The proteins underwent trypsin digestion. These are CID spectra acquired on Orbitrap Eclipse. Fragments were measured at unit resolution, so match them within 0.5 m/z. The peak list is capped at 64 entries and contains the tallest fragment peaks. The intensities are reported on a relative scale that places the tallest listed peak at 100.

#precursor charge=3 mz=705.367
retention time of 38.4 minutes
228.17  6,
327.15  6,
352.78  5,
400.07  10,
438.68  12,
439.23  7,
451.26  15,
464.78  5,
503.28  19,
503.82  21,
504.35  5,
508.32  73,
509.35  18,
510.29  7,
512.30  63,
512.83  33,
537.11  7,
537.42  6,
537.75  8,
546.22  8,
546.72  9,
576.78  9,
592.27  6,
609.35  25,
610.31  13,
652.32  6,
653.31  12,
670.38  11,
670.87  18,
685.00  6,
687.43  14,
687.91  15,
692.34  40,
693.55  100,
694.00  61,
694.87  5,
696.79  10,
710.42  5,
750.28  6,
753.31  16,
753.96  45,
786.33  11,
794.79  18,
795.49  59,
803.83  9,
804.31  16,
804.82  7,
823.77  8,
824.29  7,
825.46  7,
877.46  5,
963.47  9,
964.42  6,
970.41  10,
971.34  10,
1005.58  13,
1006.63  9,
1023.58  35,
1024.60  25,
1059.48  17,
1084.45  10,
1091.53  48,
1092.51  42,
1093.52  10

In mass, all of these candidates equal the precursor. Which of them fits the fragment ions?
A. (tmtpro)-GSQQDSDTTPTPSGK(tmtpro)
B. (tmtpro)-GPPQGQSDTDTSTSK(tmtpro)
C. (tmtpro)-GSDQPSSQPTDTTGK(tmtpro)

Option C, (tmtpro)-GSDQPSSQPTDTTGK(tmtpro).

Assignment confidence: firm, 99%
Peak labels:
451.26,y(1)
508.32,y(2)
609.35,y(3)
710.42,y(4)
1023.58,y(7)
512.30,y(7)++
576.78,y(8)++
692.34,b(4)
438.68,b(6)++
963.47,b(7)
1091.53,b(8)
546.72,b(8)++
753.31,b(12)++
804.31,b(13)++
592.27,y(3)-NH3
1005.58,y(7)-H2O
503.28,y(7)-H2O++
537.42,b(8)-H2O++
694.00,b(11)-H2O++
509.35,y(2) 13C
610.31,y(3) 13C
964.42,b(7) 13C
1006.63,y(7)-H2O 13C
1024.60,y(7) 13C
1092.51,b(8) 13C